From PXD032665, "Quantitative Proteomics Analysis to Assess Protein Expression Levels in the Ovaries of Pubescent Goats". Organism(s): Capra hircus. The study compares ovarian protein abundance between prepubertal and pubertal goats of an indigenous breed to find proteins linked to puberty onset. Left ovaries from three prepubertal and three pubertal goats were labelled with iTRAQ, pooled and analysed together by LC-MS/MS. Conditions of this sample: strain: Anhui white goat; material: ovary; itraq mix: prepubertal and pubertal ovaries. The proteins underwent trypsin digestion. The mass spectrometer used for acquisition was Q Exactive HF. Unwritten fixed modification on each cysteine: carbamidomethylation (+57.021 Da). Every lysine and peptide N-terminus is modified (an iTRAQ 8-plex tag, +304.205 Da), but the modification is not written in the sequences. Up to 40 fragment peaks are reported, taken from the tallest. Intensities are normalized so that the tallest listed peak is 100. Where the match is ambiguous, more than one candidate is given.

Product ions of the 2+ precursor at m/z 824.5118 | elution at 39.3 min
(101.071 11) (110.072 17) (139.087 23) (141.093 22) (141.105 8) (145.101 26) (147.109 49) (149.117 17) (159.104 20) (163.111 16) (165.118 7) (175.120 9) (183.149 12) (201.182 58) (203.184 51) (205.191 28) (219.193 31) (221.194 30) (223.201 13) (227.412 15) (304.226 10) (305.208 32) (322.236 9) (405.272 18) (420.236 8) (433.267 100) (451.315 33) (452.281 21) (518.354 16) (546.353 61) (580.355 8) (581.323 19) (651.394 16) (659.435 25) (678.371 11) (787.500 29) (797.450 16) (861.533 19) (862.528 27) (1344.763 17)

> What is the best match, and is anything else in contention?
1. QLIQPIAEK | very high, 99%

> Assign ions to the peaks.
101.071 imm. Q; 405.272 a1; 433.267 b1; 451.315 y1; 452.281 LIQP internal; 518.354 a2; 546.353 b2; 580.355 y2; 651.394 y3; 659.435 b3; 787.500 b4; 861.533 y5

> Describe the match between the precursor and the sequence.
Error -5.5 ppm vs. calculated m/z 824.5163.

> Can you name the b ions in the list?
b1, b2, b3 and b4.

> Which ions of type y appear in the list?
y1, y2, y3 and y5.